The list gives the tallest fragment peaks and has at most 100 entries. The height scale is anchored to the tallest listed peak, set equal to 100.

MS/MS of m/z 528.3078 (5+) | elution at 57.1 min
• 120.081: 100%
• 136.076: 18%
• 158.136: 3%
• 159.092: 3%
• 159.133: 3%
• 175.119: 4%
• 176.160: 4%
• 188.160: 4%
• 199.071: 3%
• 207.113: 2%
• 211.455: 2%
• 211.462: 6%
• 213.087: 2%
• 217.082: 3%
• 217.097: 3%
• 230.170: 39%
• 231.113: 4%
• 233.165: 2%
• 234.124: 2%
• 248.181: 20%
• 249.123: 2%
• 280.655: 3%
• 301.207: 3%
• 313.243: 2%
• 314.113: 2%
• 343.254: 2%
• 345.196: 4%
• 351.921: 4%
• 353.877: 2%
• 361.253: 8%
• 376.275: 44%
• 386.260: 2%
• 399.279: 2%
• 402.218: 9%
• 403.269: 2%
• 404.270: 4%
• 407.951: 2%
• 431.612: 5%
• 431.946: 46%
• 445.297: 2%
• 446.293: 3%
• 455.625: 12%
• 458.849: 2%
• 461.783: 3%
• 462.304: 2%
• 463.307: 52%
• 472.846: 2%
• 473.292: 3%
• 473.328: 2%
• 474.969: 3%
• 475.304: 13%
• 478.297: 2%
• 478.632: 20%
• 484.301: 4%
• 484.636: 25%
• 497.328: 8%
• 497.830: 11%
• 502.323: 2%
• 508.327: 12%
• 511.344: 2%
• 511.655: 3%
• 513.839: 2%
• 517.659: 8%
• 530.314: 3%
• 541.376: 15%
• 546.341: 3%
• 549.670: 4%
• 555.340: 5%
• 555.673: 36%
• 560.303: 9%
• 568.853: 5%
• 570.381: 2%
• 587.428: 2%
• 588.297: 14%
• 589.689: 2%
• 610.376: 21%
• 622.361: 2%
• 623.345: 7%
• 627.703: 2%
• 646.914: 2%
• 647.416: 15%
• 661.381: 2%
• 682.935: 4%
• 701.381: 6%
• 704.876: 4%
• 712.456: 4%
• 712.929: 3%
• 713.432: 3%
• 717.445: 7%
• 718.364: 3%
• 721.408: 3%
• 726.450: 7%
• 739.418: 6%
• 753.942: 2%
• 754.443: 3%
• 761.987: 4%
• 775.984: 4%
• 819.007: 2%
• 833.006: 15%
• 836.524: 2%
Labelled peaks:
376.275: y1 +K(tmt)
463.307: y2 +S
610.376: y3 +F
739.418: y4 +E
587.428: b1 +(tmt)-K(tmt)
472.846: b2++ +K(tmt)
541.376: b3++ +H
361.253: b3+++
647.416: b5++ +PD
431.946: b5+++
682.935: b6++ +A
455.625: b6+++
726.450: b7++ +S
484.636: b7+++
775.984: b8++ +V
517.659: b8+++
833.006: b9++ +N
555.673: b9+++
445.297: y2-H2O
721.408: y4-H2O
717.445: b7-H2O++
199.071: int. SE-H2O
213.087: int. PD
217.082: int. SE
120.081: imm F
230.170: tag ion
Assignment: (tmt)-K(tmt)K(tmt)HPDASVNFSEFSK(tmt)
P(correct): 99%
Modified residues: a TMT 6/10/11-plex tag on the N-terminus, a TMT 6/10/11-plex tag on K1, a TMT 6/10/11-plex tag on K2 and a TMT 6/10/11-plex tag on K15
Chemical formula: C109[13C]16H197N25[15N]4O32
Mass error: -2.7 ppm
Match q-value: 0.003
Neutral mass: 2636.503 Da
Residues the ladder does not order: P4-D5, F10-S11

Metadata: Taxon: Mus musculus. Experimental condition: material: liver. Digestion was done with trypsin. Note that the instrument was Q Exactive HF.